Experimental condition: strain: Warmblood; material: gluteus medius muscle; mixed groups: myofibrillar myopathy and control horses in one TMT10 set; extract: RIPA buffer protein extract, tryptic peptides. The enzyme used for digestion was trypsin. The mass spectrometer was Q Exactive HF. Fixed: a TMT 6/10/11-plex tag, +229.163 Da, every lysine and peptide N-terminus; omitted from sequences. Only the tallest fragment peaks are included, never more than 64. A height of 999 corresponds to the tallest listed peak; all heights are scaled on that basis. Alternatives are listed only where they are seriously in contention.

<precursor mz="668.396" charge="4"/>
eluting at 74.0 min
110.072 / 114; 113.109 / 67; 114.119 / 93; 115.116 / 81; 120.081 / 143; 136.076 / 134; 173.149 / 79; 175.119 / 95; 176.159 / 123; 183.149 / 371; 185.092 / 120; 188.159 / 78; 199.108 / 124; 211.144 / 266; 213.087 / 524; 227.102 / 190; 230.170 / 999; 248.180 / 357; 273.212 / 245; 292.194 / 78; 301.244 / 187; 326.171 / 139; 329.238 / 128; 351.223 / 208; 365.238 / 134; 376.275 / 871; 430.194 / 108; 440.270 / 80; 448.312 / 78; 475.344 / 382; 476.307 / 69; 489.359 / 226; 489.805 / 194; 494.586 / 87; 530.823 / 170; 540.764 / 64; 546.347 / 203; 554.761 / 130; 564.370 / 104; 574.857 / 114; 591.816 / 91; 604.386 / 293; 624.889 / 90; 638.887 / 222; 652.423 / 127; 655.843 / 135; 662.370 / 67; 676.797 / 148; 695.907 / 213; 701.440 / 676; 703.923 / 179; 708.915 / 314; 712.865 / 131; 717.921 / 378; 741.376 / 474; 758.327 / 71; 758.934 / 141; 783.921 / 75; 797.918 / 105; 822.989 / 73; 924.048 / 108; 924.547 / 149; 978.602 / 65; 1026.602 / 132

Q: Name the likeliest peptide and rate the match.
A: YKEVIGQGTPIPDLPEVK (0.99)

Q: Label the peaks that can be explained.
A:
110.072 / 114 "?"; 113.109 / 67 "?"; 114.119 / 93 "?"; 115.116 / 81 "?"; 120.081 / 143 "?"; 136.076 / 134 "imm Y"; 173.149 / 79 "?"; 175.119 / 95 "?"; 176.159 / 123 "?"; 183.149 / 371 "?"; 185.092 / 120 "?"; 188.159 / 78 "?"; 199.108 / 124 "?"; 211.144 / 266 "?"; 213.087 / 524 "?"; 227.102 / 190 "?"; 230.170 / 999 "intact tag"; 248.180 / 357 "?"; 273.212 / 245 "?"; 292.194 / 78 "?"; 301.244 / 187 "?"; 326.171 / 139 "internal-IPD"; 329.238 / 128 "?"; 351.223 / 208 "y4 2+"; 365.238 / 134 "a1"; 376.275 / 871 "y1"; 430.194 / 108 "?"; 440.270 / 80 "b3 2+"; 448.312 / 78 "?"; 475.344 / 382 "y2"; 476.307 / 69 "?"; 489.359 / 226 "?"; 489.805 / 194 "b4 2+"; 494.586 / 87 "?"; 530.823 / 170 "?"; 540.764 / 64 "?"; 546.347 / 203 "b5 2+"; 554.761 / 130 "?"; 564.370 / 104 "?"; 574.857 / 114 "b6 2+"; 591.816 / 91 "?"; 604.386 / 293 "y3"; 624.889 / 90 "?"; 638.887 / 222 "b7 2+"; 652.423 / 127 "?"; 655.843 / 135 "?"; 662.370 / 67 "?"; 676.797 / 148 "?"; 695.907 / 213 "?"; 701.440 / 676 "y4"; 703.923 / 179 "?"; 708.915 / 314 "b9-H2O 2+"; 712.865 / 131 "?"; 717.921 / 378 "b9 2+"; 741.376 / 474 "?"; 758.327 / 71 "?"; 758.934 / 141 "?"; 783.921 / 75 "?"; 797.918 / 105 "?"; 822.989 / 73 "b11 2+"; 924.048 / 108 "?"; 924.547 / 149 "?"; 978.602 / 65 "b4"; 1026.602 / 132 "y7"